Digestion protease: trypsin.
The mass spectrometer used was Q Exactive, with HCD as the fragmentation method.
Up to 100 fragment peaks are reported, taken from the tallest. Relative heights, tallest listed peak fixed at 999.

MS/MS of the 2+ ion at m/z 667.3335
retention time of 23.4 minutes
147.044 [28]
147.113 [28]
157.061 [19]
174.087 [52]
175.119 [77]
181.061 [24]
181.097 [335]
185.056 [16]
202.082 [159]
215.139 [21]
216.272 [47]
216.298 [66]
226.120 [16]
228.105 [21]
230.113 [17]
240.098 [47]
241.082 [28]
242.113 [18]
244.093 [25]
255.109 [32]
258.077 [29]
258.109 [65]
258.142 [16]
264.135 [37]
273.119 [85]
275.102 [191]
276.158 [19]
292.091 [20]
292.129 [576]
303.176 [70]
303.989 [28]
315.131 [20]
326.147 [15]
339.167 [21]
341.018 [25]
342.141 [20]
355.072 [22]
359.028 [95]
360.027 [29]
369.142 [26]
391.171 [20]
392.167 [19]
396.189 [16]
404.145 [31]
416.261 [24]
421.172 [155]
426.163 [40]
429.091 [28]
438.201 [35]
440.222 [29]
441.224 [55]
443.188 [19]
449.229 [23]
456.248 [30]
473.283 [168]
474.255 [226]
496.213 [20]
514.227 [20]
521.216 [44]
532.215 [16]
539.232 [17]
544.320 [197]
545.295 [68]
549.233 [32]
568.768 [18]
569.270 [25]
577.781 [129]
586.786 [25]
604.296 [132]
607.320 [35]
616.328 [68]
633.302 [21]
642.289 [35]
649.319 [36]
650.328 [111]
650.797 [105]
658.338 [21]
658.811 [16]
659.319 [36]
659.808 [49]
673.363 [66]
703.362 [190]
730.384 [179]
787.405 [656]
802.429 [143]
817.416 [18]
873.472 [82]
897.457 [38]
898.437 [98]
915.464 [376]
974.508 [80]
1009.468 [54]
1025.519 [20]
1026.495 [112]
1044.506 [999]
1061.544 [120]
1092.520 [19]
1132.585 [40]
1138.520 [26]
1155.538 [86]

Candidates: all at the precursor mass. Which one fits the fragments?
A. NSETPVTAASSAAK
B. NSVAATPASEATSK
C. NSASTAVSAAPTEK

C - NSASTAVSAAPTEK.

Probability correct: 99%
Explained peaks:
147.113: y1
174.087: a2
185.056: b2-NH3
202.082: b2
230.113: internal SAA
255.109: b3-H2O
258.142: y2-H2O
273.119: b3
276.158: y2
342.141: b4-H2O
443.188: b5-H2O
456.248: y4-H2O
474.255: y4
514.227: b6-H2O
545.295: y5
616.328: y6
658.338: p-H2O 2+
658.811: p-NH3 2+
703.362: y7
802.429: y8
873.472: y9
974.508: y10
1044.506: y11-NH3
1061.544: y11
1132.585: y12
Looks chimeric with: YQEQGGEAGLQR (2+, m/z 668.32): y1 175.119, b2 292.129, y2 303.176, y3 416.261, b3 421.172, y4 473.283, y5 544.320, b4 549.233, y6 673.363, y7 730.384, y8 787.405, y9 915.464